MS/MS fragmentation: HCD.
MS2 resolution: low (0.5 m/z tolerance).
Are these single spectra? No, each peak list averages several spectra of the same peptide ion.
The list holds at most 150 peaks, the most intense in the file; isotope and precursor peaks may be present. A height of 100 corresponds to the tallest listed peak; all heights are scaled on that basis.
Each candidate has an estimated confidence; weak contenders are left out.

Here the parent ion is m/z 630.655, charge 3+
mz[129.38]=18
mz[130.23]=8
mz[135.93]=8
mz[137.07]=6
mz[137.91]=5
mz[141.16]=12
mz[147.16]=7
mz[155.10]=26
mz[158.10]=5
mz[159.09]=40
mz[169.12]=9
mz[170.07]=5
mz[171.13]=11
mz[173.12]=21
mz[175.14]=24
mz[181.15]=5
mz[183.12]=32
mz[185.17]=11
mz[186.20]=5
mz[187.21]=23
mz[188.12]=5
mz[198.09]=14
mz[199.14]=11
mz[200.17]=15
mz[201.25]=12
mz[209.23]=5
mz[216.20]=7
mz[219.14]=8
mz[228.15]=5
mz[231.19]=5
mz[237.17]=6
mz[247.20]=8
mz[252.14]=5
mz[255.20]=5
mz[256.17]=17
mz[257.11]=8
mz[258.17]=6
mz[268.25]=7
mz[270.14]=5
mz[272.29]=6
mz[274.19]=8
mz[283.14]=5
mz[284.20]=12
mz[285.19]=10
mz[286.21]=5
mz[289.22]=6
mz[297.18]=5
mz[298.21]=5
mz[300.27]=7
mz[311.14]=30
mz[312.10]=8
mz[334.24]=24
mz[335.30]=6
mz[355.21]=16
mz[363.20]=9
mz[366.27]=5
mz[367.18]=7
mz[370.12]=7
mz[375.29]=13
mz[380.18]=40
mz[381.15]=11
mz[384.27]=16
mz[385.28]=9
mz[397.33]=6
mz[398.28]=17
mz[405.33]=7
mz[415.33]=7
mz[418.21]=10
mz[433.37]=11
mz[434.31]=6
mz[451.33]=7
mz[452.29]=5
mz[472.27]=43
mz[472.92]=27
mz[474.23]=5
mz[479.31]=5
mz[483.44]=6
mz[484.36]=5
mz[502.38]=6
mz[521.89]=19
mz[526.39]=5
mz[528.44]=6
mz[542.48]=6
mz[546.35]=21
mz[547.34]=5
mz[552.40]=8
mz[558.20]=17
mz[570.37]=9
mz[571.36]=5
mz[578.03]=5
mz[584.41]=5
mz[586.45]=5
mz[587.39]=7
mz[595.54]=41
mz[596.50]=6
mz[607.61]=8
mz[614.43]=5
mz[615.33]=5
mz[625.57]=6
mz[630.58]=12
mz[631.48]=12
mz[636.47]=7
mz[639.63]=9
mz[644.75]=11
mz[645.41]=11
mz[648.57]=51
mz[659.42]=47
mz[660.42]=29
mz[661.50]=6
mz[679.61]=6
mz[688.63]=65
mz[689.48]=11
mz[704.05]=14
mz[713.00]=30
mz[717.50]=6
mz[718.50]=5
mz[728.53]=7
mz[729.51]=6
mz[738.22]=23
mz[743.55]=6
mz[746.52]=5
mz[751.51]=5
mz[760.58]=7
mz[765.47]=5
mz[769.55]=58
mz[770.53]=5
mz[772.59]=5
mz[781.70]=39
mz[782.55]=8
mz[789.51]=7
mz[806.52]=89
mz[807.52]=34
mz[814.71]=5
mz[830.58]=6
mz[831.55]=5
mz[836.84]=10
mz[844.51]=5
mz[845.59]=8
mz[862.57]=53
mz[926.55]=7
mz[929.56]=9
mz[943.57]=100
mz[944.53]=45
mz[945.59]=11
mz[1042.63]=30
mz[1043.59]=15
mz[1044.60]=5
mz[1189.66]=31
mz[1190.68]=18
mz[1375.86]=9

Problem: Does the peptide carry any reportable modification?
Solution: Nope.

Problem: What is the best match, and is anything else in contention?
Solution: EAQSVSVFVHFLQNER
Confidence: very high

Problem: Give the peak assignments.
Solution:
a2	173.12
y1	175.14
b2-H2O	183.12
b3-H2O	311.14
b4-H2O	398.28
y3	418.21
y7²⁺	472.27
y8²⁺	521.89
y4	546.35
y4 iso1	547.34
y9²⁺	595.54
b11-H2O²⁺	607.61
y5	659.42
y11²⁺	688.63
y12²⁺	738.22
y13²⁺	781.70
y6-NH3	789.51
y6	806.52
y6 iso1	807.52
y14²⁺	845.59
y7-NH3	926.55
b9-H2O	929.56
y7	943.57
y7 iso1	944.53
y8	1042.63
y8 iso1	1043.59
y9	1189.66
y9 iso1	1190.68
y11	1375.86

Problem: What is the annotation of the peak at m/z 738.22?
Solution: m/z 738.22: y12²⁺, the last 12 residues (VSVFVHFLQNER), charge 2+.

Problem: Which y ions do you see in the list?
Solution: y1, y3, y4, y5, y6, y7, y8, y9, y11, y12, y13 and y14.

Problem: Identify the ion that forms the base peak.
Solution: The peak at m/z 943.57 belongs to y7, i.e. the last 7 residues (HFLQNER), charge 1+.